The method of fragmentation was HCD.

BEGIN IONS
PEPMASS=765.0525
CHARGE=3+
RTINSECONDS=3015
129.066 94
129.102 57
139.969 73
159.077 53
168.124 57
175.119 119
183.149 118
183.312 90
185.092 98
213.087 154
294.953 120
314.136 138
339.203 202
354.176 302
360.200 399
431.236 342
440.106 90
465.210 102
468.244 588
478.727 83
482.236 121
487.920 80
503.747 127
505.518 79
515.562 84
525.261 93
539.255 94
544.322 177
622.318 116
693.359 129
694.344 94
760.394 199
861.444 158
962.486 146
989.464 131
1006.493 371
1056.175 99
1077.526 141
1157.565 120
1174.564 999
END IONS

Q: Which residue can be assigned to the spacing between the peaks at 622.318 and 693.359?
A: Peak-to-peak difference 71.041; matches alanine (A), residue mass 71.037.

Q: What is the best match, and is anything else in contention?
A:
- PLQEPGAQQGIPDTTSELAGQR (prob. 99%)

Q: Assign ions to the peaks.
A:
y11: 1174.56
b4: 468.24
y3: 360.20
b10: 1006.49
y4: 431.24
internal PGAQ: 354.18
b3: 339.20
y7: 760.39
y5: 544.32
y8: 861.44
internal PD: 213.09
y9: 962.49
y10: 1077.53
internal PDT: 314.14
b10-17: 989.46
b7: 693.36
internal PGAQQ: 482.24
y1: 175.12
a2: 183.15
b6: 622.32
internal PD-28: 185.09
internal GA: 129.07
y10^2+: 539.26

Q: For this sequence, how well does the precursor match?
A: The error is +0.5 ppm relative to the theoretical m/z of 765.0521.

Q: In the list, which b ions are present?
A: b3, b4, b6, b7 and b10.

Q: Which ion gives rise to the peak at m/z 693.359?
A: m/z 693.359 corresponds to b7, i.e. the first 7 residues (PLQEPGA), charge 1+.

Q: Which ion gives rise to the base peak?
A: The identity of the m/z 1174.564 peak is y11: the last 11 residues (PDTTSELAGQR), charge 1+.